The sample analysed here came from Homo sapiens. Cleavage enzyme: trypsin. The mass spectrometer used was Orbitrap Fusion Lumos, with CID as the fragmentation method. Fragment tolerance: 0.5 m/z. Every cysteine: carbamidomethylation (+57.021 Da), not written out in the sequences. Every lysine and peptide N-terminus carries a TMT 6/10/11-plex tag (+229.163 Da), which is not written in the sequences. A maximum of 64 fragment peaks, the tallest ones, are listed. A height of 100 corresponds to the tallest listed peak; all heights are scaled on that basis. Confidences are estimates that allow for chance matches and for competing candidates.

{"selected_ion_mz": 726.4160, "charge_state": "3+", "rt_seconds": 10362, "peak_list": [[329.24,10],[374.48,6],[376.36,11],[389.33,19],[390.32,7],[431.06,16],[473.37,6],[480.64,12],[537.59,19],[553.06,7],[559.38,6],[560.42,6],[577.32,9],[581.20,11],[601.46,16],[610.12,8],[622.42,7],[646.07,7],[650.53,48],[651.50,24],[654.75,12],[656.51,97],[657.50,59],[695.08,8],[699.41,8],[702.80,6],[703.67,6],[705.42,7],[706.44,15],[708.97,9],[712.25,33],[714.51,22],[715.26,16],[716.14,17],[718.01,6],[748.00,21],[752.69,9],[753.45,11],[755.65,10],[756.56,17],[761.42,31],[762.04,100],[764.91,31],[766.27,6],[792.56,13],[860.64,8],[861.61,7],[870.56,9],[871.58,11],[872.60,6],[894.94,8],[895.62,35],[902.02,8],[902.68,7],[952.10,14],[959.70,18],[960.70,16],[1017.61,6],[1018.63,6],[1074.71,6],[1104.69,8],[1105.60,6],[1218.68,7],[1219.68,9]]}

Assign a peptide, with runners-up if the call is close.
HGLIPLVNSM[Oxidation]DVPGILTR, probability 99%

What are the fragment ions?
374.48 b5^2+; 389.33 y3; 431.06 b6^2+; 480.64 b7^2+; 537.59 b8^2+; 553.06 y10^2+; 559.38 y5; 581.20 b9^2+; 610.12 y11^2+; 650.53 b4; 651.50 b4 iso1; 654.75 b10^2+; 656.51 y6; 712.25 b11^2+; 716.14 y13^2+; 752.69 b12-18^2+; 755.65 y7; 761.42 b12^2+; 764.91 y14^2+; 860.64 b6; 870.56 y8; 959.70 b7; 1017.61 y9; 1104.69 y10; 1105.60 y10 iso1; 1218.68 y11

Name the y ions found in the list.
y3, y5, y6, y7, y8, y9, y10, y11, y13 and y14.

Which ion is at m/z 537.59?
The ion b8^2+ accounts for m/z 537.59: the first 8 residues (HGLIPLVN), charge 2+.

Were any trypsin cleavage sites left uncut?
None.

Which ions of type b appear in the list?
b4, b5, b6, b7, b8, b9, b10, b11 and b12.